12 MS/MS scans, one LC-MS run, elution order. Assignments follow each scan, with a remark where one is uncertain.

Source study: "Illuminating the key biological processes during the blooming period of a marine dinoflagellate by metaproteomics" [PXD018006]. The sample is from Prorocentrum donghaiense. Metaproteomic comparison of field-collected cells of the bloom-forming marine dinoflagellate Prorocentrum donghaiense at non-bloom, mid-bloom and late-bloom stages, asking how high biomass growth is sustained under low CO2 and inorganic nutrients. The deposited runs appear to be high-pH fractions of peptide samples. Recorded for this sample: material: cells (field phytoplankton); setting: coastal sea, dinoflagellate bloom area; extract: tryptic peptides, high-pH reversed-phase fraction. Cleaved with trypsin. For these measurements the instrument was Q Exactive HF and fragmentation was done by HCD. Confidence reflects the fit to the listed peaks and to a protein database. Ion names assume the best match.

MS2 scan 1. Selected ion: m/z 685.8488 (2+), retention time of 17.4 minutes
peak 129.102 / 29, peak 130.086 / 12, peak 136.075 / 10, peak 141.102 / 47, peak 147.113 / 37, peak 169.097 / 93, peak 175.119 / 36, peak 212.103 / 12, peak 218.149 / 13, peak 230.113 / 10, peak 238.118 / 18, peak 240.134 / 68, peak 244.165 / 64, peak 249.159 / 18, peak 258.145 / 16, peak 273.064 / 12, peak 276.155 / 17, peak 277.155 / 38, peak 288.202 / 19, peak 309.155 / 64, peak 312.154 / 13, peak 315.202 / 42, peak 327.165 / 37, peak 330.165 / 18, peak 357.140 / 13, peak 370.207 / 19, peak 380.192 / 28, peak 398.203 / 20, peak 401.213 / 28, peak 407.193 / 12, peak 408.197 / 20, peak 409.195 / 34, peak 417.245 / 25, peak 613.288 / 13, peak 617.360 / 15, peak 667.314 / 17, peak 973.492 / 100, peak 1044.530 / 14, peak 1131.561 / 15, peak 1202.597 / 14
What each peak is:
147.113,y1
218.149,y2
417.245,y5
617.360,y7
973.492,y11
1044.530,y12
1131.561,y13
1202.597,y14
169.097,b2
240.134,b3
327.165,b4
398.203,b5
129.102,y1-H2O
130.086,y1-NH3
309.155,b4-H2O
380.192,b5-H2O
141.102,a2
370.207,a5
212.103,internal-AAS-H2O
230.113,internal-AAS
258.145,internal-SIG
357.140,internal-PSGD
Hits:
  PAASAPSGDSIGAAAK (99%)
Chemical formula: C57H95N17O22; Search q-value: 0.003; Protein: Peridinin-chlorophyll a-binding protein (PCP, A0A2U8YM09); Protein positions: 209-224; Measured neutral mass: 1369.683 Da; Order not shown by the fragments: P1-A2, P6-D9, S10-I11, G12-A14

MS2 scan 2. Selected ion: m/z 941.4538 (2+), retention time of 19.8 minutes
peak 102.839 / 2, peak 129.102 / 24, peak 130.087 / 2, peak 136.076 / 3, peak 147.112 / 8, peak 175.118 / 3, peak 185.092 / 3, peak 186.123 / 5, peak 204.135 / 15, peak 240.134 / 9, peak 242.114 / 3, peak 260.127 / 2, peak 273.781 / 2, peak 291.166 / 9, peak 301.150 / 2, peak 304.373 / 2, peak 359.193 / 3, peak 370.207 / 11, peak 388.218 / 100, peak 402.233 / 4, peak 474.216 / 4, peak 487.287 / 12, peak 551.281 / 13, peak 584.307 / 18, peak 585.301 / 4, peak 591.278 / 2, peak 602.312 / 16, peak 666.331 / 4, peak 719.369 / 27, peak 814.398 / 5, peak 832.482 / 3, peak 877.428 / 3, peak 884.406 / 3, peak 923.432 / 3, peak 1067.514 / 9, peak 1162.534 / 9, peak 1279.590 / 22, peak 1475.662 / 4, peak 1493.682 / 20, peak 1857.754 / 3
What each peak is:
147.112,y1
204.135,y2
291.166,y3
388.218,y4
551.281,y5
719.369,y7
1067.514,y11
1279.590,y13
359.193,b3
487.287,b4
602.312,b5
814.398,b7
1162.534,b11
1493.682,b14
129.102,y1-H2O
130.087,y1-NH3
186.123,y2-H2O
370.207,y4-H2O
584.307,b5-H2O
1475.662,b14-H2O
185.092,internal-PS
242.114,internal-PSG
474.216,internal-TEKD
136.076,imm(Y)
Hits:
  KTEKDPDGGSFPAYPSGK isolated at M+1 (99%)
Chemical formula: C83H125N21O29; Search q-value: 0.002; Measured neutral mass: 1880.893 Da (M+1 peak); Order not shown by the fragments: K1-E3, P6-D7, G8-F11, P12-A13

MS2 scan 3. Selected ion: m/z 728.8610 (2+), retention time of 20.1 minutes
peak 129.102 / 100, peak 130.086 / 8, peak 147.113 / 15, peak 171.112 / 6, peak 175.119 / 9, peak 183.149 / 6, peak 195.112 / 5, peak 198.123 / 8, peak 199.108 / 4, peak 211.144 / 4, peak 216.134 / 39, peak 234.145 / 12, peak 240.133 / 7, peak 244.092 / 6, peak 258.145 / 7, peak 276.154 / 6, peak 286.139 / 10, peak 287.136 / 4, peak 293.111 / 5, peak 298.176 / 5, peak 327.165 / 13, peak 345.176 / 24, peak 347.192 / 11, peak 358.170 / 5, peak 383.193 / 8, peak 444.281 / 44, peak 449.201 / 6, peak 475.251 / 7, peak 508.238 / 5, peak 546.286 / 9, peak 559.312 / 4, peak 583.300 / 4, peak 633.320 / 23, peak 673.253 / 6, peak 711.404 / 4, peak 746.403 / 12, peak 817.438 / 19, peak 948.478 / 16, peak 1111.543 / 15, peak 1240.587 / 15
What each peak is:
147.113,y1
276.154,y2
347.192,y3
475.251,y4
546.286,y5
948.478,y9
1111.543,y10
1240.587,y11
216.134,b2
345.176,b3
508.238,b4
129.102,y1-H2O
130.086,y1-NH3
258.145,y2-H2O
198.123,b2-H2O
199.108,b2-NH3
327.165,b3-H2O
Hits:
  SKEYM[+15.9949]AIAAQAEK isolated at M+1 (99%)
Chemical formula: C62H102N16O22S; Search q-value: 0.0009; Protein: phosphoserine transaminase (PCOR1329_LOCUS47600, A0ABN9UDH6); Protein positions: 45-57; Measured neutral mass: 1455.707 Da (M+1 peak); Order not shown by the fragments: S1-K2, M5-A8

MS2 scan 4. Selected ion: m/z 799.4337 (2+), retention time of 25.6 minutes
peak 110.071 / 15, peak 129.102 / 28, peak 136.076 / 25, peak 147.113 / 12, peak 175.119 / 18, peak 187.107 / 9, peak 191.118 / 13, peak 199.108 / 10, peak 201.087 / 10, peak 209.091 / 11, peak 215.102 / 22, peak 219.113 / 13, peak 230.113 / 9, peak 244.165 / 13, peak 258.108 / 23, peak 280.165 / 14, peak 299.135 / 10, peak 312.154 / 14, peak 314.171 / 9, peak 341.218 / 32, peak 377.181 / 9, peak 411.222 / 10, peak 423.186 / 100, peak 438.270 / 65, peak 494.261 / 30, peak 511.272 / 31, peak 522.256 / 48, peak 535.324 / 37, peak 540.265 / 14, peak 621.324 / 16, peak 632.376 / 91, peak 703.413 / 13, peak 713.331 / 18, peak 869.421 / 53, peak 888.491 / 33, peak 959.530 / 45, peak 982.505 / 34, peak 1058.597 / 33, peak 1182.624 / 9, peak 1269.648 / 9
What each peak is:
147.113,y1
244.165,y2
341.218,y3
438.270,y4
535.324,y5
632.376,y6
703.413,y7
888.491,y9
959.530,y10
1058.597,y11
540.265,b5
129.102,y1-H2O
209.091,b2-H2O
522.256,b5-H2O
621.324,b6-H2O
199.108,a2
187.107,internal-E[+14.0157]A-CO
215.102,internal-E[+14.0157]A
314.171,internal-VE[+14.0157]A
411.222,internal-PVE[+14.0157]A
Hits:
  EPVE[+14.0157]AVAGQAPPPPPK (75%)
Measured neutral mass: 1596.853 Da

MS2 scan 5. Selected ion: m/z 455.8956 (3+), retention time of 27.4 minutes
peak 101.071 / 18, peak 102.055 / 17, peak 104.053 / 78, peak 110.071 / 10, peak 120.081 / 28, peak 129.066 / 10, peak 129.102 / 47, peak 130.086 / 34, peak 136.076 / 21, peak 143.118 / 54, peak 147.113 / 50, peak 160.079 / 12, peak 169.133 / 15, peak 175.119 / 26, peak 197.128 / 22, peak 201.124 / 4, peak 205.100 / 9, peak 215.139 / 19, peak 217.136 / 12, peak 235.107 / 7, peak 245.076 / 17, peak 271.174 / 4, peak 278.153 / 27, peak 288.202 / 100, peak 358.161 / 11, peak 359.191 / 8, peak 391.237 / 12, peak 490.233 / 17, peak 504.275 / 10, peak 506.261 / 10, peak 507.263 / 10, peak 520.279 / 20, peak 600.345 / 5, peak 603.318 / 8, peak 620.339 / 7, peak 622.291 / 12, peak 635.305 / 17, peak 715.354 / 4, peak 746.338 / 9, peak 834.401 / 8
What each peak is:
147.113,y1
278.153,y2
391.237,y3
520.279,y4
635.305,y5
490.233,b4
603.318,b5
129.102,y1-H2O
130.086,y1-NH3
746.338,y6-NH3
205.100,a2
358.161,internal-DEL
359.191,internal-TKD[+14.0157]
101.071,imm(Q)
102.055,imm(E)
104.053,imm(M)
Hits:
  MTKD[+14.0157]LQDELMK (60%)
  MTK[+14.0157]DLQDELMK (30%)
The site of the modification is ambiguous.
Measured neutral mass: 1364.665 Da

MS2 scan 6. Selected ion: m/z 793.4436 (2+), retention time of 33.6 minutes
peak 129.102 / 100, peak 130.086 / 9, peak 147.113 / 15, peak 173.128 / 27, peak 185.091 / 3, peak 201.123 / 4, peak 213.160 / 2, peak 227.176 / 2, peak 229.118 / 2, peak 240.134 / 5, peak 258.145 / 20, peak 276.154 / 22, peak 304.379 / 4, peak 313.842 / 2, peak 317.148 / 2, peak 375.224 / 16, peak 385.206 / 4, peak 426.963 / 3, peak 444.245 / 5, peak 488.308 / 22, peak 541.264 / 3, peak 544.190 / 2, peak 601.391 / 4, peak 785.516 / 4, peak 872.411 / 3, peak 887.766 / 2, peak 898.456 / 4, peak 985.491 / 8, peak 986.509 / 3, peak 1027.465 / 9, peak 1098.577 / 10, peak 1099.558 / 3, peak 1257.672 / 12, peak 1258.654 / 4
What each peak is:
147.113,y1
276.154,y2
375.224,y3
488.308,y4
601.391,y5
785.516,y7
1257.672,y11
444.245,b4
872.411,b8
985.491,b9
1098.577,b10
129.102,y1-H2O
130.086,y1-NH3
258.145,y2-H2O
541.264,b5-H2O
201.123,internal-VE-CO
213.160,internal-LV
227.176,internal-LI
229.118,internal-VE
Hits:
  SVK[+14.0157]DDQNALILVEK (55%)
  SVKD[+14.0157]DQNALILVEK (5%)
The site of the modification is ambiguous.
Measured neutral mass: 1584.873 Da

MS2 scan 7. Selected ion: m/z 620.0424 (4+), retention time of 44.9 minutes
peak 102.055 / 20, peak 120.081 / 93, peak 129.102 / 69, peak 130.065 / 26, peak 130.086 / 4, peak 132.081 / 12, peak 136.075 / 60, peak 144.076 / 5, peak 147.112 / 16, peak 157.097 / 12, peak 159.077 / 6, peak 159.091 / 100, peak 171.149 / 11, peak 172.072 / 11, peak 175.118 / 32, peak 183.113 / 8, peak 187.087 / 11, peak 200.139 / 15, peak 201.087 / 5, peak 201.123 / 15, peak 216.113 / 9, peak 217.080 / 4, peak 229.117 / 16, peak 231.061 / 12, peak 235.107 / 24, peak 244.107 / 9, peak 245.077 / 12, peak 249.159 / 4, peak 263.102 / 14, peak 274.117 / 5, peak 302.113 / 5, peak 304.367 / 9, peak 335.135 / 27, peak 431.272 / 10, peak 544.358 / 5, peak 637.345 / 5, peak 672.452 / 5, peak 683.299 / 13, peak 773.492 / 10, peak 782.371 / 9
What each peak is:
175.118,y1
431.272,y3
544.358,y4
672.452,y5
773.492,y6
172.072,b2
335.135,b3
144.076,a2
201.123,internal-ID-CO
216.113,internal-GW-CO
217.080,internal-DE-CO
229.117,internal-ID
231.061,internal-DD
235.107,internal-DF-CO
244.107,internal-GW
245.077,internal-DE
263.102,internal-DF
274.117,internal-WD-CO
302.113,internal-WD
102.055,imm(E)
120.081,imm(F)
136.075,imm(Y)
159.091,imm(W)
Hits:
  NGYIDFGWDDFDEETKLQKR isolated at M+1 (90%)
Chemical formula: C111H158N28O37; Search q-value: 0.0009; Measured neutral mass: 2476.140 Da (M+1 peak); Order not shown by the fragments: N1-G2, I4-E14, Q18-K19

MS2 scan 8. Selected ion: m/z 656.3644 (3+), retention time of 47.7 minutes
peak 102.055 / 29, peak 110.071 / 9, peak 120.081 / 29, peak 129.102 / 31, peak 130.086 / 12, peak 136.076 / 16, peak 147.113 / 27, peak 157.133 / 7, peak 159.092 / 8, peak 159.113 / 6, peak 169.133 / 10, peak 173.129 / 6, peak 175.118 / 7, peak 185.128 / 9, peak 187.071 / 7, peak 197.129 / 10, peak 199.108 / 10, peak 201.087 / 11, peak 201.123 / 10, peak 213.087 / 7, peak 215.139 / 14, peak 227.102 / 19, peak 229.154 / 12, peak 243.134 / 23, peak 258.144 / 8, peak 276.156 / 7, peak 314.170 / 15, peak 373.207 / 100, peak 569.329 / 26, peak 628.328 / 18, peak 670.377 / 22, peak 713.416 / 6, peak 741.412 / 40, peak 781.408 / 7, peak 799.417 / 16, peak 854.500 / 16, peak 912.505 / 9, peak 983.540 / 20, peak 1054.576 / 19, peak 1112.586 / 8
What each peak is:
147.113,y1
276.156,y2
373.207,y3
569.329,y5
670.377,y6
799.417,y7
912.505,y8
1112.586,y10
628.328,b6
741.412,b7
854.500,b8
983.540,b9
1054.576,b10
129.102,y1-H2O
130.086,y1-NH3
258.144,y2-H2O
781.408,y7-H2O
713.416,a7
157.133,internal-AL-CO
169.133,internal-PV-CO
185.128,internal-AL
187.071,internal-GE
197.129,internal-PV
199.108,internal-TP
201.087,internal-EA
215.139,internal-LE-CO
227.102,internal-PE
243.134,internal-LE
314.170,internal-LEA
102.055,imm(E)
Hits:
  KLEAGELIEALETPVPEK isolated at M+1 (99%)
Chemical formula: C88H148N20O30; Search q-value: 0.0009; Protein: Uncharacterized protein (PCOR1329_LOCUS79125, A0ABN9XRP0); Protein positions: 582-599; Measured neutral mass: 1966.071 Da (M+1 peak); Order not shown by the fragments: K1-E6, P14-V15

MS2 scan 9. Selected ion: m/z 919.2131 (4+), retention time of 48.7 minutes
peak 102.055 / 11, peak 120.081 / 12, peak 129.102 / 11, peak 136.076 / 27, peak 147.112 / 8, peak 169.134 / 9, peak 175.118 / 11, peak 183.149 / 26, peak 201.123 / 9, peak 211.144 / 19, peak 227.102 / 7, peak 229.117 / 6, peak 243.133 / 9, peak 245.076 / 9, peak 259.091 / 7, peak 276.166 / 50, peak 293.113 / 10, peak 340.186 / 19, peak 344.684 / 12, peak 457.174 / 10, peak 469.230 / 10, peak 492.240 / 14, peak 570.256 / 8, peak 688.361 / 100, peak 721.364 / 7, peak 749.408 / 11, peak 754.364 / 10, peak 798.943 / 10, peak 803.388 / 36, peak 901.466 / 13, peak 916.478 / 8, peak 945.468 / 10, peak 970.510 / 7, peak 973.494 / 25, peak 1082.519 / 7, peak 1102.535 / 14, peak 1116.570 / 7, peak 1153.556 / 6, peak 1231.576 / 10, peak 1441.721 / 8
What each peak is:
175.118,y1
492.240,y4
688.361,y6
344.684,y6 2+
803.388,y7
916.478,y8
973.494,y9
1102.535,y10
1231.576,y11
1441.721,y13
721.364,y13 2+
276.166,b2
749.408,b14 2+
798.943,b15 2+
970.510,b18 2+
1116.570,b20 2+
183.149,internal-PI-CO
201.123,internal-SL
211.144,internal-PI
227.102,internal-EP
229.117,internal-EV
243.133,internal-LE
245.076,internal-DE
259.091,internal-EE
293.113,internal-EY
340.186,internal-EPI
469.230,internal-EPIE
102.055,imm(E)
120.081,imm(F)
136.076,imm(Y)
Hits:
  FKGLHQITSVGSLEVVDEYEPIEEGLDPVTDTR isolated at M+1 (90%)
Chemical formula: C162H254N40O57; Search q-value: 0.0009; Protein: DNA/RNA-binding protein Alba-like domain-containing protein (PCOR1329_LOCUS14942, A0ABN9QU43); Protein positions: 71-103; Measured neutral mass: 3672.823 Da (M+1 peak); Order not shown by the fragments: F1-K2, G3-E14, V16-E18, Y19-E20, P21-I22, P28-V29, T30-T32

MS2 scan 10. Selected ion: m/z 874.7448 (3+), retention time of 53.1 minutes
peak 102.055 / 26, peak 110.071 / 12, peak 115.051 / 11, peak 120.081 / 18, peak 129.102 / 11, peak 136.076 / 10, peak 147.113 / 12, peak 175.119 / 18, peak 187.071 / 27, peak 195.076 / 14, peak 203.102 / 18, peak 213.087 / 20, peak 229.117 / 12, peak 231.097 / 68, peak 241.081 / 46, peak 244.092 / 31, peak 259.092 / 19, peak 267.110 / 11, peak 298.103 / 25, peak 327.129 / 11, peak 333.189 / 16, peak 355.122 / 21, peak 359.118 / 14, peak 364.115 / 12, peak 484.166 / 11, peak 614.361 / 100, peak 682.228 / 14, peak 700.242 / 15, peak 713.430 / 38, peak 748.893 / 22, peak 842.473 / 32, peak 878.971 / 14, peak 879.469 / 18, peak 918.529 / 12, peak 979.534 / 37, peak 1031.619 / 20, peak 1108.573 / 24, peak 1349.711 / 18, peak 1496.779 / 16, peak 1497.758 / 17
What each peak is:
175.119,y1
333.189,y3
614.361,y6
713.430,y7
842.473,y8
979.534,y9
1108.573,y10
1349.711,y13
1496.779,y14
748.893,y14 2+
878.971,y16 2+
259.092,b2
241.081,b2-H2O
298.103,b3-H2O
355.122,b4-H2O
484.166,b5-H2O
700.242,b7-H2O
102.055,a1
231.097,a2
115.051,internal-GG
187.071,internal-EG
229.117,internal-EV
244.092,internal-EGG
267.110,internal-EH
359.118,internal-GGED
364.115,internal-DTM[+15.9949]
110.071,imm(H)
120.081,imm(F)
879.469,y16 2+ isotope
Hits:
  EEGGEDTM[+15.9949]FIFGALEHEVPAISAR isolated at M+1 (90%)
Chemical formula: C114H173N29O40S; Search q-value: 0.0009; Protein: Alpha-1,4 glucan phosphorylase (PCOR1329_LOCUS20764, A0ABN9RHF7); Protein positions: 704-727; Measured neutral mass: 2621.213 Da (M+1 peak); Order not shown by the fragments: G3-M8, F9-I10, G12-L14, P19-I21, S22-A23

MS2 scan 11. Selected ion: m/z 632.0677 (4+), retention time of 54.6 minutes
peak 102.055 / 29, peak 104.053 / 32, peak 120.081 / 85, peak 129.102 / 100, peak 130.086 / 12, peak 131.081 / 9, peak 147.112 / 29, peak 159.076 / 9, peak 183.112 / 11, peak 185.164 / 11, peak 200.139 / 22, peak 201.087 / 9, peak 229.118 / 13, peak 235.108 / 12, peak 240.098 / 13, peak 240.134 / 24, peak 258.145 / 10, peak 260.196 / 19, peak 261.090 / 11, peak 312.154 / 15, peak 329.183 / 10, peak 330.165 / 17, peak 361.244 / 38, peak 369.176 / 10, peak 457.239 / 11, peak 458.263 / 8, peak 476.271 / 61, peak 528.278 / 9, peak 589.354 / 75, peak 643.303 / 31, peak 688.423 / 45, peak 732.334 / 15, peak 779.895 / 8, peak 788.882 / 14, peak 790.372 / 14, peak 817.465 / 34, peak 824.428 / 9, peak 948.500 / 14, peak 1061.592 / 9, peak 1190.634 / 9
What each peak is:
147.112,y1
260.196,y2
361.244,y3
476.271,y4
589.354,y5
688.423,y6
817.465,y7
948.500,y8
1061.592,y9
1190.634,y10
200.139,b2
329.183,b3
457.239,b4
528.278,b5
643.303,b6
790.372,b7
129.102,y1-H2O
130.086,y1-NH3
458.263,y4-H2O
183.112,b2-NH3
312.154,b3-NH3
131.081,internal-SA-CO
159.076,internal-SA
229.118,internal-EV
235.108,internal-FS
240.134,internal-KE-H2O
258.145,internal-KE
261.090,internal-ME
330.165,internal-IDT
102.055,imm(E)
104.053,imm(M)
120.081,imm(F)
Hits:
  AKEQADFSAE[+14.0157]E[+14.0157]TELMEVIDTLK (60%)
  AKEQADFSAEE[+14.0157]TE[+14.0157]LMEVIDTLK (15%)
  AKEQADFSAE[+14.0157]ETE[+14.0157]LMEVIDTLK (15%)
The site of the modification is ambiguous.
Protein: Uncharacterized protein (PCOR1329_LOCUS3317, A0ABN9PJ64); Protein positions: 138-159; Measured neutral mass: 2524.242 Da

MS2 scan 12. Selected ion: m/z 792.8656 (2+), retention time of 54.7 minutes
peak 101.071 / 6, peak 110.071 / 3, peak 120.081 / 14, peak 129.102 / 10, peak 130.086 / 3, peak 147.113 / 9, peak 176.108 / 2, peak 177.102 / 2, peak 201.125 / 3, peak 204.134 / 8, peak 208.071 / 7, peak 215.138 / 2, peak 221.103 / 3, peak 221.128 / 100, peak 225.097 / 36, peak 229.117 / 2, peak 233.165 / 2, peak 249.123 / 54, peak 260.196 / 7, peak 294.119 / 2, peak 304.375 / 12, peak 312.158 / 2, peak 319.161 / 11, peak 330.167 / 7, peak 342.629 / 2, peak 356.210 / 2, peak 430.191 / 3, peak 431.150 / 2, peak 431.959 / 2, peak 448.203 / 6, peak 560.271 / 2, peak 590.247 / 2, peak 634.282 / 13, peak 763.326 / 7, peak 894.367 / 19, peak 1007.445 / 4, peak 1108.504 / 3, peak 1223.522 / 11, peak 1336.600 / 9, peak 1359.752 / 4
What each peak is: none
Hits: no confident match
Measured neutral mass: 1583.717 Da